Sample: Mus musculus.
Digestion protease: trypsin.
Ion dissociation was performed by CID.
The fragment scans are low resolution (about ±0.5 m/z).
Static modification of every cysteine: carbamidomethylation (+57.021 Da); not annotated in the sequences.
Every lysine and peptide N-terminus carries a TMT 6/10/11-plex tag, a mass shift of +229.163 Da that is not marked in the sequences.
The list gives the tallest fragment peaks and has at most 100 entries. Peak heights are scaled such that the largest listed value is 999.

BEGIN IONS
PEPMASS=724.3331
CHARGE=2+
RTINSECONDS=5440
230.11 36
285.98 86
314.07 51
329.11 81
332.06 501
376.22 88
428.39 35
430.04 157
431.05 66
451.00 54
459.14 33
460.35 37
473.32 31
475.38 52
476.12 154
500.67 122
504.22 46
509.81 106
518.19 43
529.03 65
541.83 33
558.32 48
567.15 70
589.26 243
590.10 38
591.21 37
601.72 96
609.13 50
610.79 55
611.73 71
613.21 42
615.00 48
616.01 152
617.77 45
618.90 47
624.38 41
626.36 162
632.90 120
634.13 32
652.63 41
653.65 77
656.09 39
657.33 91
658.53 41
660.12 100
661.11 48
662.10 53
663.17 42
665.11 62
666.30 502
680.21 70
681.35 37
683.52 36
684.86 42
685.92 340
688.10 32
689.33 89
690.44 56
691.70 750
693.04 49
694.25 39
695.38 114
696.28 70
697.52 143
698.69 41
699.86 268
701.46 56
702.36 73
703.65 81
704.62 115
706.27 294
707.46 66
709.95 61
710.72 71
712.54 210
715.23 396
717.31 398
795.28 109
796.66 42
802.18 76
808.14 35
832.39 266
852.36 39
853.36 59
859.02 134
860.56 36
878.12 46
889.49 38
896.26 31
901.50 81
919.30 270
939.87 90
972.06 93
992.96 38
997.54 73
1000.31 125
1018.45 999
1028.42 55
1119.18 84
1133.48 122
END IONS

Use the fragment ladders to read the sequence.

The neutral mass is 1446.652 Da for the 2+ precursor at m/z 724.3331.

y series, C-terminal end first, starting from the mass of water plus a proton (19.018):
y ion 430.04: +411.02 = a gap of unknown composition
y ion 529.03: +98.99 = V
y ion 616.01: +86.98 = S
y ion 859.02: +243.01 = maybe D + Q, or E + N, or G + W, or R + S; order not shown
y ion 1119.18: +260.16 = maybe E + M, or F + L/I, or L/I + M(+15.99), or P + Y; order not shown
End of the y ladder to MH+: 328.48 = V with the terminal +229.16

The b ladder begins at 1.007 (a proton) and is read from the N-terminus:
b1 329.11: +328.10 = V with the terminal +229.16
b2 476.12: +147.01 = F
b3 589.26: +113.14 = L/I
b4 717.31: +128.05 = Q
b5 832.39: +115.08 = D
b6 919.30: +86.91 = S
b7 1018.45: +99.15 = V
b8 1133.48: +115.03 = D
Final b -> MH+ less water: 296.17 = a gap of unknown composition

Result: VFLQDSVD<296.17>, incomplete where a mass is shown. Mass does not tell L from I, so L stands for either.

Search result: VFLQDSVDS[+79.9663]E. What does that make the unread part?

296.17 Da is S[+79.9663]E, whose residues add up to 296.041.
Total: 1446.648 Da calculated, 1446.652 Da from the precursor.

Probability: 99%
Assignments: 329.11 = b1 | 332.06 = y3-H3PO4 | 430.04 = y3 | 431.05 = y4-H3PO4 | 476.12 = b2 | 518.19 = y5-H3PO4 | 529.03 = y4 | 589.26 = b3 | 590.10 = b3 13C | 616.01 = y5 | 689.33 = a4 | 715.23 = parent-H2O++ | 717.31 = b4 | 832.39 = b5 | 859.02 = y7 | 919.30 = b6 | 1018.45 = b7 | 1119.18 = y9 | 1133.48 = b8